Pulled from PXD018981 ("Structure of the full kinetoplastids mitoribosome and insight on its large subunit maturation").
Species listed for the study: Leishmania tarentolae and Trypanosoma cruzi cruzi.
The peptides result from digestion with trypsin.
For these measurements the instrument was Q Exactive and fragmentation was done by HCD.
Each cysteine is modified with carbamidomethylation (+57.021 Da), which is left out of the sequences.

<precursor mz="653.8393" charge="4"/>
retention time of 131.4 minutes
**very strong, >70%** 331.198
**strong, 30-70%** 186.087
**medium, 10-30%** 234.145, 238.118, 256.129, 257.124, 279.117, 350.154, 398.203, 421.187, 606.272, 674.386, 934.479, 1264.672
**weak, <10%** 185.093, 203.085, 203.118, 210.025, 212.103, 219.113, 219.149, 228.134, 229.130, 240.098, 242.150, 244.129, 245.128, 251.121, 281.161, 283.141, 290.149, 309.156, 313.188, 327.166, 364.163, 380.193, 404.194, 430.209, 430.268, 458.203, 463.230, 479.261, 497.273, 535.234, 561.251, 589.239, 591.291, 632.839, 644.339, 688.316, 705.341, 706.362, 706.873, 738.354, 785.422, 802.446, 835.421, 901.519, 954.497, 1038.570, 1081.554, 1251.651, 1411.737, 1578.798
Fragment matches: {"331.198": "y3+", "186.087": "b2+", "257.124": "b3+", "350.154": "internal AFM", "674.386": "y6+", "234.145": "y2+", "256.129": "internal PGT", "1264.672": "y11+", "238.118": "internal PGT-H2O", "398.203": "internal PGTAA", "606.272": "b6+", "279.117": "internal FM", "589.239": "b6-NH3+", "313.188": "y3-H2O+", "404.194": "b4+", "245.128": "internal FP", "203.085": "internal MA", "497.273": "internal PGTAAV", "705.341": "b7+", "327.166": "internal PGTA", "1411.737": "y12+", "632.839": "y11++", "240.098": "b3-NH3+", "591.291": "internal PEHVQ", "242.150": "internal AAV", "535.234": "b5+", "228.134": "internal VQ", "688.316": "b7-NH3+", "251.121": "internal FM-CO", "802.446": "y7+", "785.422": "y7-NH3+", "229.130": "a3+", "901.519": "y8+", "290.149": "internal AAF", "430.268": "y4+", "185.093": "internal PS", "219.113": "internal AF", "1038.570": "y9+", "463.230": "internal PEHV", "954.497": "y18++", "364.163": "internal PEH", "244.129": "internal TAA"}
Rank 1: NAAFMAVPGTAAVFPEHVQPFVPSK, very high, 99%
Mods: none; Chemical formula: C122H182N30O32S; Precursor error: +0.9 ppm; Source protein: ADP-ribosylglycohydrolase (LtaPh_2826700, A0A640KKD3); Protein's organism: Leishmania tarentolae; Order not shown by the fragments: N1-A2, P8-V13, P15-E16, P20-F21, S24-K25